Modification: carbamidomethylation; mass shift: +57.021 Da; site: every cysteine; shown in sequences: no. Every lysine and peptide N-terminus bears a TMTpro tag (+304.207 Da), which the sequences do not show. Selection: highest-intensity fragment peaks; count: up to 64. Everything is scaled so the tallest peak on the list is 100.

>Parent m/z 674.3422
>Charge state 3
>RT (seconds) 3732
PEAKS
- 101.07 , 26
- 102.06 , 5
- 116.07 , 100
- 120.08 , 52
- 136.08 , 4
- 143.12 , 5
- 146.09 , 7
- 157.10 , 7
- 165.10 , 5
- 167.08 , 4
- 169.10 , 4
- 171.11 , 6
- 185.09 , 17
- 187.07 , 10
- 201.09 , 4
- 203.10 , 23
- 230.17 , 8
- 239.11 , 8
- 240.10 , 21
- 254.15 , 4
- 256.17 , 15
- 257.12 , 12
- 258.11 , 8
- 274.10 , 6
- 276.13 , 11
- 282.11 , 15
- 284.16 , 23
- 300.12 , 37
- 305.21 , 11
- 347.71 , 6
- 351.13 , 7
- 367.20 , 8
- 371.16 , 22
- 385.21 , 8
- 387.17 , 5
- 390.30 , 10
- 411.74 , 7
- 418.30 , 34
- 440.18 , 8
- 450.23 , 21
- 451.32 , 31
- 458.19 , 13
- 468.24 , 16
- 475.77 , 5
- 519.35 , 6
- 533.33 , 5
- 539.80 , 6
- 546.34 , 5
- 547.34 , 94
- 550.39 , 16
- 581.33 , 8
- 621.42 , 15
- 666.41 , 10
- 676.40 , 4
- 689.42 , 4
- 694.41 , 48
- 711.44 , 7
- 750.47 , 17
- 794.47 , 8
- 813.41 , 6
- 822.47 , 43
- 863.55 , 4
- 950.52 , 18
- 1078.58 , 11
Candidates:
1. LEFQQQLGEAPSDASP (firm, 99%)
Modifications: only the fixed ones
Theoretical neutral mass: 2020.0074 Da
Precursor error: -1.3 ppm
Explained intensity: 70%
Cleavages seen: 8 of 15
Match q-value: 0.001
Protein match: Bublin coiled-coil protein (BBLN, Q9BUW7)
Taxon: Homo sapiens
Observed mass: 2020.005 Da
Order not shown by the fragments: L7-A14
Interpreted peaks: y1 116.07, y2 203.10, b1 418.30, b2 547.34, b3 694.41, b4 822.47, b5 950.52, b6 1078.58, y2-H2O 185.09, y4-H2O 371.16, y5-H2O 458.19, b3-H2O 676.40, a1 390.30, a2 519.35, a3 666.41, a4 794.47, internal LG-CO 143.12, internal AP 169.10, internal LG 171.11, internal GE 187.07, internal EA 201.09, internal GEA-H2O 240.10, internal QQ 257.12, internal GEA 258.11, internal SDA 274.10, internal FQ 276.13, internal PSD-H2O 282.11, internal PSD 300.12, imm. Q 101.07, imm. E 102.06, imm. F 120.08, intact tag 305.21

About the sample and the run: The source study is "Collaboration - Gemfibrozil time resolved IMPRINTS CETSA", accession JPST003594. Taxonomy: Homo sapiens. PC3 cells treated with gemfibrozil or DMSO, heat-challenged at several temperatures, soluble proteins digested, TMT16 labelled and pooled per temperature, fractionated offline, analysed on a Q Exactive. Protein cleavage by trypsin. The instrument in this experiment was Q Exactive; ions were fragmented by HCD.